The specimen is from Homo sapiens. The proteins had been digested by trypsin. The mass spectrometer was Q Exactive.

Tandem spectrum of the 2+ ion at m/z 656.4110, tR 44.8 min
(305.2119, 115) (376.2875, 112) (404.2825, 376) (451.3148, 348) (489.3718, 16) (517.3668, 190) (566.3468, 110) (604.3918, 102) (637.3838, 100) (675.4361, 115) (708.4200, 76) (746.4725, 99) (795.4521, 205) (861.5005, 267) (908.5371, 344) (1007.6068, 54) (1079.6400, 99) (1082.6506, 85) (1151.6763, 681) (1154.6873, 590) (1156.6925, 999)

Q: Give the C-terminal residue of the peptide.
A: Lysine, K.

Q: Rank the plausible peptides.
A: (tmtpro)-VLSAADK(tmtpro) (almost certain)

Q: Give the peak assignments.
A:
intact tag	305.21
a1	376.29
b1	404.28
y1	451.31
a2	489.37
b2	517.37
y2	566.35
y3	637.38
b4	675.44
y4	708.42
b5	746.47
y5	795.45
b6	861.50
y6	908.54